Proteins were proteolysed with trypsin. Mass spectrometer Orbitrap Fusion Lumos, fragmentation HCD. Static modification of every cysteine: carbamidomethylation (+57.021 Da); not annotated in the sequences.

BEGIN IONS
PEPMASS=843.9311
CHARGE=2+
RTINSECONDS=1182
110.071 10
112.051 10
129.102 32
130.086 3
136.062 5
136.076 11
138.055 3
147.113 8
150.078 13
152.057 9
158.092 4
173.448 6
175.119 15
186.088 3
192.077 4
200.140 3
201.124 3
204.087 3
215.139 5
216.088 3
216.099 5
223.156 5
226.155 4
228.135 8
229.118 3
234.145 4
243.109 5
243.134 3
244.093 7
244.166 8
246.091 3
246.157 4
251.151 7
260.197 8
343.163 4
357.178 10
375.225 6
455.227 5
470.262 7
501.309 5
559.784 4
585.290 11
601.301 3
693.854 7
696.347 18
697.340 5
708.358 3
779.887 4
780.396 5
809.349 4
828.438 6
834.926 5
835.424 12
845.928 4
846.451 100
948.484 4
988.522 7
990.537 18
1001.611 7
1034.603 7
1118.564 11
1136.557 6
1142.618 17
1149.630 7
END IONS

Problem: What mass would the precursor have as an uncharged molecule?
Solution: With 1.00728 as the proton mass, (m/z − 1.00728) × 2 = 1685.848 Da.

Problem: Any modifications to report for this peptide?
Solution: The answer is no.

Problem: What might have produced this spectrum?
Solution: KPNDNQPISYGLNAR
P(correct): 99%
Other candidates: -

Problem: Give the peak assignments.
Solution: 136.076 -> immonium Y, 158.092 -> y(1)-17, 175.119 -> y(1), 226.155 -> b(2), 246.157 -> y(2), 455.227 -> b(4), 779.887 -> y(14)^2, 780.396 -> y(7), 834.926 -> prec-18^2, 835.424 -> prec-17^2, 990.537 -> y(9)

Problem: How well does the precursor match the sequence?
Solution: -0.5 ppm, based on a calculated m/z of 843.9315.